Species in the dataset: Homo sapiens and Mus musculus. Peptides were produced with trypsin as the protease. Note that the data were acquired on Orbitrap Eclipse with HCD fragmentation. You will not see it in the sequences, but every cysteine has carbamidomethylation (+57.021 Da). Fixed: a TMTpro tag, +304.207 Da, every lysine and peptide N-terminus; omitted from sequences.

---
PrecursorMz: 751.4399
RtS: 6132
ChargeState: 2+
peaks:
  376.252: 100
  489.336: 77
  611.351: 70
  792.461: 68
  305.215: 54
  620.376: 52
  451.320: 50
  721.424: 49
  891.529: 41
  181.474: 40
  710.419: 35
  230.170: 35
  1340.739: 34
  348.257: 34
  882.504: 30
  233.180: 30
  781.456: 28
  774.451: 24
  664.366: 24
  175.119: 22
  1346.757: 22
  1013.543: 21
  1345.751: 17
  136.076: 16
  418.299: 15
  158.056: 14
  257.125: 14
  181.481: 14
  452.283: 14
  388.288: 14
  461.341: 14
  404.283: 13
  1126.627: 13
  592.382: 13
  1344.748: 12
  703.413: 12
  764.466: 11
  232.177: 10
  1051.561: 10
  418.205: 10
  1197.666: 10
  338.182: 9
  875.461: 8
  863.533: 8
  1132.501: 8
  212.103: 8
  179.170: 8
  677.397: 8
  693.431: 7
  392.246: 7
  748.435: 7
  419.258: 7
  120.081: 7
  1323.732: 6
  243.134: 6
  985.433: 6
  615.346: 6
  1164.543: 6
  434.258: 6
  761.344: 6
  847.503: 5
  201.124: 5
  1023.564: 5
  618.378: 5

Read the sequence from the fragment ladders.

The precursor ion (m/z 751.4399, charge 2+) has a neutral mass of 1500.865 Da.

y ions read from the C-terminal end; the starting point is water plus a proton (19.018):
y1 451.320: +432.302 = K(+304.21)
y2 611.351: +160.031 = C(+57.02)
y3 710.419: +99.068 = V
y4 781.456: +71.037 = A
y5 882.504: +101.048 = T
y6 1013.543: +131.039 = M
y7 1126.627: +113.084 = L/I
From the last y ion to the whole peptide (MH+): 375.25 = A with the terminal +304.21

b fragments, read from the N-terminus, starting with one proton (1.007):
b1 376.252: +375.245 = A with the terminal +304.21
b2 489.336: +113.084 = L/I
b3 620.376: +131.040 = M
b4 721.424: +101.048 = T
b5 792.461: +71.037 = A
b6 891.529: +99.068 = V
b7 1051.561: +160.032 = C(+57.02)
Subtract the last b ion from the whole peptide (MH+, less water): 432.30 = K(+304.21)

The match is ALMTAVCK (calculated mass 1500.865 Da). Telling L from I takes more than these masses.

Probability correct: 0.99
Marked peaks: 451.320 (y1); 611.351 (y2); 710.419 (y3); 781.456 (y4); 882.504 (y5); 1013.543 (y6); 1126.627 (y7); 376.252 (b1); 489.336 (b2); 620.376 (b3); 721.424 (b4); 792.461 (b5); 891.529 (b6); 1051.561 (b7); 703.413 (b4-H2O); 774.451 (b5-H2O); 348.257 (a1); 461.341 (a2); 592.382 (a3); 693.431 (a4); 764.466 (a5); 863.533 (a6); 1023.564 (a7); 305.215 (tag ion)